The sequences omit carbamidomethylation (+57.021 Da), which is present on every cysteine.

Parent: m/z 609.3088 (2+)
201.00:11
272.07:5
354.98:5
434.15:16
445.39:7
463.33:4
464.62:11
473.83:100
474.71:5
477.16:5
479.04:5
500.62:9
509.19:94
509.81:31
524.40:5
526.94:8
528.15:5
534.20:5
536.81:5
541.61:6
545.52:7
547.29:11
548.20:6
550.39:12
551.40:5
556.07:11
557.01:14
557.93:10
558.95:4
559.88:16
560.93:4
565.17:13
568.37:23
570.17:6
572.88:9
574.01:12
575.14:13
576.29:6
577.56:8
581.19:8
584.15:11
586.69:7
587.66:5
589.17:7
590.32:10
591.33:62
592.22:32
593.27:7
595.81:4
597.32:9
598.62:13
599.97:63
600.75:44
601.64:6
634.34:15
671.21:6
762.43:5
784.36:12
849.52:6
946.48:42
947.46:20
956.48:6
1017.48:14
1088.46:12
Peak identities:
434.15 → y4
547.29 → y5
634.34 → y6
762.43 → y7
849.52 → y8
946.48 → y9
473.83 → y9^2
1017.48 → y10
509.19 → y10^2
574.01 → y11^2
201.00 → b2
272.07 → b3
584.15 → b6
671.21 → b7
784.36 → b8
599.97 → parent-H2O^2
947.46 → y9 isotope
Candidate sequences:
1. AEAPSQSLSATR (prob. 99%)
Formula: C49H84N16O20
Error: -1.4 ppm
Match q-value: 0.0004
Measured neutral mass: 1216.603 Da

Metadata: Enzyme: trypsin. Ion dissociation was performed by CID. Expect fragment mass errors of up to 0.5 m/z.